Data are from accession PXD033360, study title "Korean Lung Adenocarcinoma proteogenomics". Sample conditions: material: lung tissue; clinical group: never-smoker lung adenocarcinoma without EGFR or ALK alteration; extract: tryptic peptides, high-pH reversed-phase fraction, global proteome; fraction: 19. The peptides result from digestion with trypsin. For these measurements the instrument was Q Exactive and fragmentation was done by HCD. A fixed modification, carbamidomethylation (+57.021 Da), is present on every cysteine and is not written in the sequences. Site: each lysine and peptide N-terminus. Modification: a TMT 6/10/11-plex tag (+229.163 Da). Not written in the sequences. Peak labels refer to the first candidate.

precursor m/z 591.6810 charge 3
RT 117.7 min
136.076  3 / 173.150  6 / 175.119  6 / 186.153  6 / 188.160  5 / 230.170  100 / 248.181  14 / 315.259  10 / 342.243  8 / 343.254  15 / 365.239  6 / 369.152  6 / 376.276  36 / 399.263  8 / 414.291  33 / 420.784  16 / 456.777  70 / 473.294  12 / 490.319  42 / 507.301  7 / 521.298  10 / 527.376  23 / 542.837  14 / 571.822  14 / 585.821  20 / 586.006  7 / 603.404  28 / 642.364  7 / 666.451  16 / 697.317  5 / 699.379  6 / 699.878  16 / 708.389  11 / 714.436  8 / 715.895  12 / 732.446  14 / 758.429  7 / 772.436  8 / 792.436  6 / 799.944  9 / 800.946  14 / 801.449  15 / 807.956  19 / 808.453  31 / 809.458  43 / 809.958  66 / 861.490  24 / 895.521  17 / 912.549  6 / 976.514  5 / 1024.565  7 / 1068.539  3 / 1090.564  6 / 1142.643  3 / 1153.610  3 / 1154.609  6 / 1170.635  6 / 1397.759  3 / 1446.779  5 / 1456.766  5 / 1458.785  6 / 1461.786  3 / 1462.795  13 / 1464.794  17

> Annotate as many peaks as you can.
y1 376.276
y2 490.319
y3 603.404
y4 732.446
y5 861.490
y6 976.514
y7 1090.564
y10^2 715.895
b1 343.254
b2 414.291
b3 527.376
b4^2 342.243
b5^2 399.263
b6 912.549
b6^2 456.777
b7^2 521.298
b8 1170.635
b8^2 585.821
b9^2 642.364
b10 1397.759
b10^2 699.379
y2-17 473.294
y4-18 714.436
b4-17 666.451
b6-17 895.521
b7-17 1024.565
b8-17 1153.610
a1 315.259
a8 1142.643
p-17^3 586.006
cleaved tag 230.170

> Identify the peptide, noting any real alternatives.
LAIRNDEELNK [confident]